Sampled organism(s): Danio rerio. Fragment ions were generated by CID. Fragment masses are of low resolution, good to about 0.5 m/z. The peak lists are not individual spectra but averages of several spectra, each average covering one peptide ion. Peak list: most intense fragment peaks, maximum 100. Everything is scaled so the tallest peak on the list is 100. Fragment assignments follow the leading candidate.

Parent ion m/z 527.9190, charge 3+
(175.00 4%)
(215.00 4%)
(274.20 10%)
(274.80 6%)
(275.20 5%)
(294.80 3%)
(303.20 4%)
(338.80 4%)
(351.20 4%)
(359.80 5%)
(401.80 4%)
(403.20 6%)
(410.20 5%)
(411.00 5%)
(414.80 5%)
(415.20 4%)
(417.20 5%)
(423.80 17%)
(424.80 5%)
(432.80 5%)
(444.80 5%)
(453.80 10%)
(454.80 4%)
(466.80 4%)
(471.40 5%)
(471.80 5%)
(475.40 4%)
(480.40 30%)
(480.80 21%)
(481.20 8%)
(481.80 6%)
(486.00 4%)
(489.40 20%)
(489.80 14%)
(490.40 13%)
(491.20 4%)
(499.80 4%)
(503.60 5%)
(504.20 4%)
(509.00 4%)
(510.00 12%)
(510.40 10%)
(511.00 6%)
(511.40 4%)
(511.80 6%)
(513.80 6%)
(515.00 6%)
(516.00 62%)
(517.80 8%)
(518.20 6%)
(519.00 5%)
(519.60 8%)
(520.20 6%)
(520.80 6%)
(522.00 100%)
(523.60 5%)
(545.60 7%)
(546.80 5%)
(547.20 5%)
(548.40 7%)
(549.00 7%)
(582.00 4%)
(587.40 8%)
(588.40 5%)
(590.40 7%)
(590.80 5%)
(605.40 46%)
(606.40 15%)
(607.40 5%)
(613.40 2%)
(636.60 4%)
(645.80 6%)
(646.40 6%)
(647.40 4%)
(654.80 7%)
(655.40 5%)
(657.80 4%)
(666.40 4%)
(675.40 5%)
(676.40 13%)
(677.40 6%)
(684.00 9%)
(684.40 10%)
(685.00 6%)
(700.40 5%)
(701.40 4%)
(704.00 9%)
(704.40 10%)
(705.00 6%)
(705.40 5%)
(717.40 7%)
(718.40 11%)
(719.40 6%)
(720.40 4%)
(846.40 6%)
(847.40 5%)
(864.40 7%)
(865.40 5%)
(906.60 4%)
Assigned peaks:
- y2 +VR, 274.20
- y3 +E, 403.20
- y5 +DS, 605.40
- y6 +L, 718.40
- y8²⁺ +ST, 453.80
- y12²⁺, 684.40
- b4, 417.20
- b5 +M, 548.40
- b6 +Q, 676.40
- b8 +ST, 864.40
- b9²⁺ +L, 489.40
- b13²⁺, 704.40
- b8-H2O²⁺, 423.80
- b9-H2O²⁺, 480.40
- prec-H2O³⁺, 522.00
- y5 iso1, 606.40
- b6 iso1, 677.40
- y6 iso1, 719.40
- b8 iso1, 865.40
Hits:
#1 ITDSMQSTLDSEVR: near certain
Modified residues: none
Calculated mass: 1580.7352 Da
Matched intensity: 39%